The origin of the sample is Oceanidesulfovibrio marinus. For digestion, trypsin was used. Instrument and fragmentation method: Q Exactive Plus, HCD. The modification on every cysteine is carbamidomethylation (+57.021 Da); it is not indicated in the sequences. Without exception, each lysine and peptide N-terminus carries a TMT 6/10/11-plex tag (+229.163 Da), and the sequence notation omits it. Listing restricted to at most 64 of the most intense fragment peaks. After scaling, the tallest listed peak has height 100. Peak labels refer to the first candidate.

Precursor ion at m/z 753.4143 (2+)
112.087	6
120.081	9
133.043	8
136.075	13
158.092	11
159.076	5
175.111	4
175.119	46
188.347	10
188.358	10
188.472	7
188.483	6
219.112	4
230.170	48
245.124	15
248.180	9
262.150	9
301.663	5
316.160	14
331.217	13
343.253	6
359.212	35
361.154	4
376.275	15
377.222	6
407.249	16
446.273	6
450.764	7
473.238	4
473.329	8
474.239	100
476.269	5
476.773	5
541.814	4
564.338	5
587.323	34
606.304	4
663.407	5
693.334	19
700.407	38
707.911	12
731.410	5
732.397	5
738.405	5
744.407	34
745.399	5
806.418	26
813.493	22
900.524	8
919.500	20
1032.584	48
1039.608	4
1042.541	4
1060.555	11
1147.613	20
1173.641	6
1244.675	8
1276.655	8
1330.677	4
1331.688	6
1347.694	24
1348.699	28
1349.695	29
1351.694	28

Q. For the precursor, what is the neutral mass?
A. That works out to 1504.814 Da: (m/z − 1.00728) × 2.

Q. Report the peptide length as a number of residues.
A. 11 residues long.

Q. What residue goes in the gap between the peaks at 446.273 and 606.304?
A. The step is 160.031; cysteine (C) with carbamidomethylation has residue mass 160.031 and matches it.

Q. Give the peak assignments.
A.
y1 +R	175.12
y2 +S	262.15
y4 +LA	446.27
y5 +C	606.30
y6 +S	693.33
y7 +L	806.42
y8 +I	919.50
y9 +I	1032.58
y10 +D	1147.61
b1 +E	359.21
b2 +D	474.24
b3 +I	587.32
b4 +I	700.41
b5 +L	813.49
b6 +S	900.52
b7 +C	1060.56
b8 +L	1173.64
b9 +A	1244.68
y1-NH3	158.09
y2-NH3	245.12
y3-NH3	316.16
b7-H2O	1042.54
a1	331.22
p-H2O 2+	744.41
internal AS	159.08
internal LSC	361.15
immonium R-NH3	112.09
immonium C(cam)	133.04
intact tag	230.17

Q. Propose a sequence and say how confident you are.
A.
  EDIILSCLASR (99%)

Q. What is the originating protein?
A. Phosphate acetyltransferase (E8L03_10970, A0ABX6NIH9), residues 269 to 279; number of other genes with the same peptide: 1.